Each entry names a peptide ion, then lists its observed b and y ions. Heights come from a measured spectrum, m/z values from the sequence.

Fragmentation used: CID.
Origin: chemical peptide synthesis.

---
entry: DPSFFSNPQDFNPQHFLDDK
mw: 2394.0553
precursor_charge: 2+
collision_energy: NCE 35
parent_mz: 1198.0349
x: [1140.521, 1600.739, 1091.995, 999.489, 1260.601, 1067.469, 1048.479, 1113.532, 1135.469, 1009.955, 1396.580, 795.331, 974.945, 774.378, 1124.982, 1801.814, 637.319, 1282.537, 1714.782, 1375.628, 1020.442, 901.411, 594.256, 1758.751, 490.251, 800.873, 681.288, 1948.882, 1905.819, 857.895, 892.384, 1621.692, 447.187, 377.167, 902.437, 1503.686, 1493.633, 953.413, 752.347, 688.318]
I: [100, 20, 16, 16, 14, 8, 7, 5, 5, 4, 4, 4, 4, 4, 3, 3, 3, 3, 3, 3, 3, 3, 2, 2, 2, 2, 2, 1, 1, 1, 1, 1, 1, 1, 1, 1, 1, 1, 1, 1]
ion: ["y19^2", "y13", "y18^2", "y8", "y10", "b18^2", "y17^2", "y9", "b10", "b17^2", "b12", "b7", "y16^2", "y6", "b19^2", "y15", "y5", "b11", "y14", "y11", "b9", "y15^2", "b5", "b15", "y4", "y13^2", "b6", "y16", "b16", "y14^2", "b8", "b14", "b4", "y3", "y7", "y12", "b13", "b16^2", "y12^2", "y11^2"]

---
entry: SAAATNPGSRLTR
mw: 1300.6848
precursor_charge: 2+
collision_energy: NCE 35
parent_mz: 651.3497
x: [516.241, 1127.580, 786.458, 572.315, 393.733, 230.114, 607.834, 536.797, 913.449, 450.754, 501.278, 613.294, 545.352, 632.384, 389.251, 1001.549, 301.151, 1026.533, 900.501, 276.167, 402.198, 757.348, 689.405, 513.770, 1072.586, 670.315, 457.228, 1143.623, 345.206]
I: [100, 99, 48, 43, 40, 28, 27, 26, 24, 23, 23, 23, 19, 18, 17, 16, 15, 12, 12, 12, 9, 6, 5, 3, 3, 2, 2, 2, 2]
ion: ["b6", "b12", "y7", "y11^2", "y7^2", "b3", "y12^2", "y10^2", "b10", "y8^2", "y9^2", "b7", "y4", "y5", "y3", "y9", "b4", "b11", "y8", "y2", "b5", "b9", "y6", "b11^2", "y10", "b8", "b10^2", "y11", "y6^2"]

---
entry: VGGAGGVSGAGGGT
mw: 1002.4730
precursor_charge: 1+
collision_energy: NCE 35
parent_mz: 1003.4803
x: [713.358, 847.390, 884.422, 506.221, 719.332, 827.401, 770.379, 662.310, 585.299, 904.412, 498.267, 642.321, 790.369, 605.289, 399.199, 419.188, 342.177, 362.167, 291.130, 285.156]
I: [100, 92, 87, 85, 64, 53, 44, 24, 23, 23, 23, 20, 18, 14, 12, 6, 2, 2, 1, 1]
ion: ["b10", "y12", "b13", "y7", "y10", "b12", "b11", "y9", "b8", "y13", "b7", "b9", "y11", "y8", "b6", "y6", "b5", "y5", "y4", "b4"]

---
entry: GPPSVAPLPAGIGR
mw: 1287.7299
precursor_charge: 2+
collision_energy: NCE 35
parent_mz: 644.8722
x: [780.473, 851.510, 509.272, 438.235, 1134.663, 570.336, 719.409, 567.835, 950.578, 1037.610, 616.362, 1057.604, 339.166, 402.246, 232.140, 683.420, 252.134, 473.283, 887.499, 606.325, 390.740, 1114.625, 426.259, 944.520, 519.309, 816.461, 345.224, 342.214]
I: [100, 65, 39, 16, 14, 14, 9, 8, 5, 4, 3, 3, 2, 2, 2, 1, 1, 1, 1, 1, 1, 1, 1, 1, 1, 1, 1, 1]
ion: ["y8", "y9", "b6", "b5", "y12", "y6", "b8", "y12^2", "y10", "y11", "y13^2", "b12", "b4", "y4", "y2", "y7", "b3", "y5", "b10", "b7", "y8^2", "b13", "y9^2", "b11", "y11^2", "b9", "y3", "y7^2"]

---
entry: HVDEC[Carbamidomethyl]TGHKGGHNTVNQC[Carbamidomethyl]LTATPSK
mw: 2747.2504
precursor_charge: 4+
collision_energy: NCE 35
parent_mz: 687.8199
x: [543.911, 624.612, 1119.546, 510.888, 838.048, 806.694, 877.445, 604.330, 717.356, 717.414, 581.925, 815.363, 715.650, 871.071, 331.198, 658.283, 432.245, 560.277, 532.733, 503.255, 503.282, 765.829, 872.384, 660.335, 669.666, 1005.503, 749.332, 1121.479, 641.235, 604.972, 839.045, 773.011, 756.692, 237.135, 468.685, 799.706, 906.955, 785.886, 936.363, 936.414, 543.267, 1218.615, 352.162, 561.243, 609.811, 1072.971, 477.206, 439.191, 439.226, 312.792, 842.907, 481.204, 868.056, 1016.429, 650.659, 524.260, 1159.013, 742.282, 562.274, 814.396, 975.484, 234.145, 241.106, 1319.662, 400.156, 1064.458, 1209.537, 1003.995, 1315.560, 393.505, 1178.501, 321.121]
I: [100, 79, 56, 51, 42, 39, 38, 38, 35, 35, 35, 31, 31, 28, 26, 21, 19, 17, 15, 15, 15, 15, 14, 13, 13, 13, 13, 10, 10, 10, 10, 10, 8, 8, 8, 8, 8, 7, 7, 7, 6, 6, 6, 6, 6, 5, 5, 5, 5, 4, 4, 4, 4, 4, 4, 3, 3, 3, 3, 2, 2, 2, 1, 1, 1, 1, 1, 1, 1, 1, 1, 1]
ion: ["b15^3", "b17^3", "y10", "b14^3", "y23^3", "b22^3", "y8", "y6", "y13^2", "y7", "b16^3", "b15^2", "b19^3", "y24^3", "y3", "b12^2", "y4", "y10^2", "b9^2", "y9^2", "y5", "b14^2", "b16^2", "y12^2", "y19^3", "y9", "b20^3", "b10", "b5", "y17^3", "b23^3", "b21^3", "y21^3", "b2", "b8^2", "y22^3", "y17^2", "y14^2", "b8", "b17^2", "y15^3", "y11", "b3", "b10^2", "y11^2", "b19^2", "b13^3", "b12^3", "y8^2", "b8^3", "y16^2", "b4", "b24^3", "b18^2", "y18^3", "y14^3", "b21^2", "b6", "y16^3", "y15^2", "y18^2", "y2", "b4^2", "y12", "b7^2", "b9", "b22^2", "y19^2", "b12", "b11^3", "b11", "b5^2"]

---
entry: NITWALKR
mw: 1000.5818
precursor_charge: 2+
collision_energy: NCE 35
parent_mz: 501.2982
x: [774.462, 387.735, 673.414, 487.335, 228.134, 444.277, 416.298, 329.182, 175.119, 303.214, 586.298, 699.382, 337.211, 414.242, 827.477, 244.171, 887.546, 515.261]
I: [100, 53, 36, 22, 18, 11, 10, 7, 6, 4, 3, 3, 2, 2, 1, 1, 1, 1]
ion: ["y6", "y6^2", "y5", "y4", "b2", "y7^2", "y3", "b3", "y1", "y2", "b5", "b6", "y5^2", "b7^2", "b7", "y4^2", "y7", "b4"]

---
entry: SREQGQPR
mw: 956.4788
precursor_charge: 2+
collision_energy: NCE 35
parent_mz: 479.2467
x: [435.731, 714.353, 244.140, 400.230, 783.374, 501.242, 392.191, 175.119, 373.183, 870.454, 272.172, 558.263, 251.124, 585.310, 686.322, 229.130, 293.159]
I: [100, 27, 22, 22, 18, 15, 14, 12, 10, 10, 9, 9, 8, 8, 8, 6, 2]
ion: ["y7^2", "y6", "b2", "y3", "b7", "b4", "b7^2", "y1", "b3", "y7", "y2", "b5", "b4^2", "y5", "b6", "y4^2", "y5^2"]

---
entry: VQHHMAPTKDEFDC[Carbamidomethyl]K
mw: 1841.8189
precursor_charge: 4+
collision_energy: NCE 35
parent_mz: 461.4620
x: [539.238, 512.901, 570.255, 352.668, 307.143, 493.552, 605.774, 380.506, 317.150, 581.924, 569.239, 671.294, 704.330, 382.522, 228.134, 502.252, 739.824, 813.308, 698.281, 447.865, 474.559, 633.293, 425.536, 365.193, 515.766, 422.170, 711.335, 521.729, 573.280, 451.719, 251.630, 768.849, 344.180, 314.473, 471.205, 401.195, 404.185, 637.801, 285.123, 902.430, 941.403, 183.100, 348.155, 147.113, 1139.504, 267.799, 235.448, 1145.552, 808.353, 1210.541, 1042.451, 168.089, 349.644]
I: [100, 83, 68, 41, 36, 11, 11, 11, 10, 9, 8, 8, 6, 6, 6, 5, 5, 4, 3, 3, 3, 3, 3, 2, 2, 2, 2, 2, 2, 2, 1, 1, 1, 1, 1, 1, 1, 1, 1, 1, 1, 1, 1, 1, 1, 1, 1, 1, 1, 1, 1, 1, 1]
ion: ["y13^3", "b13^3", "y9^2", "b6^2", "y2", "y12^3", "y10^2", "y9^3", "b5^2", "y14^3", "y4", "y11^2", "b6", "b10^3", "b2", "b4", "y12^2", "y6", "y5", "y11^3", "b12^3", "b5", "b11^3", "b3", "b9^2", "y3", "b12^2", "y8^2", "b10^2", "b8^2", "b4^2", "b13^2", "b9^3", "y7^3", "y7^2", "b7^2", "y10^3", "b11^2", "y4^2", "b8", "y7", "b3^2", "y8^3", "y1", "y9", "b7^3", "b6^3", "b10", "y13^2", "y10", "y8", "b4^3", "y5^2"]

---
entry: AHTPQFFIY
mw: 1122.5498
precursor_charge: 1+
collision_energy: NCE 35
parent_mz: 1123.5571
x: [942.483, 814.413, 915.461, 829.399, 682.331, 717.361, 535.262, 1052.520, 589.302, 442.234, 407.204]
I: [100, 76, 30, 24, 8, 3, 3, 2, 2, 1, 1]
ion: ["b8", "y6", "y7", "b7", "b6", "y5", "b5", "y8", "y4", "y3", "b4"]

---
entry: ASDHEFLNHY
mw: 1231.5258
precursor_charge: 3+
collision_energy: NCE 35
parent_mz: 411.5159
x: [537.736, 581.252, 433.183, 546.267, 526.233, 159.076, 182.081, 480.222, 344.140, 687.273, 273.637, 400.682, 693.336, 347.171, 270.606, 319.140, 217.095, 540.205, 822.378, 457.704, 160.074, 206.085, 914.400, 411.693, 959.437]
I: [100, 63, 16, 11, 8, 7, 6, 5, 4, 3, 3, 3, 3, 2, 2, 1, 1, 1, 1, 1, 1, 1, 1, 1, 1]
ion: ["y8^2", "y9^2", "y3", "y4", "b9^2", "b2", "y1", "y7^2", "b6^2", "b6", "y4^2", "b7^2", "y5", "y5^2", "b5^2", "y2", "y3^2", "b5", "y6", "b8^2", "y2^2", "b4^2", "b8", "y6^2", "y7"]

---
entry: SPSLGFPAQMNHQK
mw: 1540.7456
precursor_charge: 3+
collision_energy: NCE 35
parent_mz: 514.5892
x: [579.280, 679.338, 635.822, 477.235, 185.092, 550.769, 385.208, 272.124, 634.298, 657.314, 953.462, 442.230, 589.298, 412.230, 686.351, 698.327, 757.388, 727.864, 275.171, 785.372, 526.273, 329.160, 885.446, 147.113, 856.409, 428.708, 1157.552, 1100.531, 1130.530]
I: [100, 92, 18, 16, 15, 12, 9, 4, 4, 4, 4, 4, 3, 2, 2, 2, 2, 2, 2, 2, 2, 2, 1, 1, 1, 1, 1, 1, 1]
ion: ["y10^2", "y12^2", "y11^2", "y8^2", "b2", "y9^2", "b4", "b3", "b12^2", "y5", "y8", "b5", "b6", "y3", "b7", "b13^2", "b8", "y13^2", "y2", "y6", "y4", "y5^2", "b9", "y1", "y7", "y7^2", "y10", "y9", "b11"]

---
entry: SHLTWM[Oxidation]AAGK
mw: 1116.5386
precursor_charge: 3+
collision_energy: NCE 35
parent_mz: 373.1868
x: [346.208, 386.676, 493.244, 313.158, 275.171, 247.126, 422.195, 625.309, 439.230, 173.608, 457.713, 204.134, 147.113, 338.182, 390.689, 447.231, 486.224, 225.098, 772.345, 515.761, 138.089, 679.323, 843.382, 113.053, 780.371]
I: [100, 71, 23, 19, 15, 14, 12, 8, 7, 6, 5, 5, 4, 4, 4, 3, 2, 2, 1, 1, 1, 1, 1, 1, 1]
ion: ["y4", "b6^2", "y5", "b5^2", "y3", "y5^2", "b7^2", "b5", "b4", "y4^2", "b8^2", "y2", "y1", "b3", "y7^2", "y8^2", "b9^2", "b2", "b6", "y9^2", "y3^2", "y6", "b7", "b2^2", "y7"]

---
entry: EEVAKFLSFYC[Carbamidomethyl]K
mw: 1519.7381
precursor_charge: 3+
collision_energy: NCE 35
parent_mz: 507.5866
x: [704.307, 704.361, 352.657, 352.684, 470.207, 582.299, 546.781, 617.275, 631.834, 309.141, 482.733, 409.199, 409.226, 235.607, 817.391, 817.445, 259.092, 307.143, 452.742, 358.161, 429.198, 696.355, 904.477, 279.150, 557.293, 964.460, 526.277]
I: [100, 100, 80, 80, 59, 58, 54, 50, 44, 38, 13, 8, 8, 6, 4, 4, 3, 3, 2, 1, 1, 1, 1, 1, 1, 1, 1]
ion: ["y5", "b6", "y5^2", "b6^2", "y3", "y9^2", "y8^2", "y4", "y10^2", "y4^2", "y7^2", "y6^2", "b7^2", "y3^2", "y6", "b7", "b2", "y2", "b8^2", "b3", "b4", "y11^2", "b8", "b5^2", "b5", "y7", "b9^2"]

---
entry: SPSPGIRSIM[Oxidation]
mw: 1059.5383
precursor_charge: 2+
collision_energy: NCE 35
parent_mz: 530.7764
x: [438.734, 789.429, 395.218, 522.270, 876.461, 692.376, 185.092, 487.260, 272.124, 895.500, 635.354, 166.053, 448.253, 695.383, 346.692, 782.416, 366.169, 279.137, 539.282, 369.177, 426.198, 348.195, 318.181, 973.514]
I: [100, 91, 78, 64, 29, 22, 22, 20, 16, 15, 14, 8, 6, 5, 4, 3, 3, 2, 2, 1, 1, 1, 1, 1]
ion: ["y8^2", "y7", "y7^2", "y4", "y8", "y6", "b2", "y9^2", "b3", "b9", "y5", "y1", "b9^2", "b7", "y6^2", "b8", "y3", "y2", "b6", "b4", "b5", "b7^2", "y5^2", "y9"]